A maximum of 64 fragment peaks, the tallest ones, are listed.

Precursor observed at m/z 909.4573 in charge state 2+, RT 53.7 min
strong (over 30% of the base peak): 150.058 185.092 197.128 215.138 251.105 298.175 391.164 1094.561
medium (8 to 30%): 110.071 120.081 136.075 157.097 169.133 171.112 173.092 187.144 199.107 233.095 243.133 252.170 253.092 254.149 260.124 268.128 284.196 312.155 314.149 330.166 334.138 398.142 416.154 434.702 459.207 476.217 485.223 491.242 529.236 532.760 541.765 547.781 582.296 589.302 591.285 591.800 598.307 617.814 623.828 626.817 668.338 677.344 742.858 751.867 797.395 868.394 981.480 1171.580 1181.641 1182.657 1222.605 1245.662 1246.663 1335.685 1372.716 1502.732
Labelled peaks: 150.058 = y_1 +M | 251.105 = y_2 +T | 1171.580 = y_11 | 1502.732 = y_14 +PSF | 751.867 = y_14^2 | 215.138 = b_2 +LT | 233.095 = y_2-18 | 391.164 = y_4-18 | 742.858 = y_14-18^2 | 197.128 = b_2-18 | 298.175 = b_3-18 | 187.144 = a_2 | 260.124 = int SAT | 110.071 = imm(H) | 120.081 = imm(F)
Best candidate: LTTPSFGDLNHLISATM
Confidence in the match: likely, 80%

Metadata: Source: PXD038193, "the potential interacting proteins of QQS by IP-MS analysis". Derived from Arabidopsis thaliana. Sample details: material: anthers; time: flower stage 12-15; genotype: QQS overexpression (35S:QQS-Flag); extract: anti-FLAG immunoprecipitation. Digestion was done with trypsin. Instrument and fragmentation method: LTQ, HCD.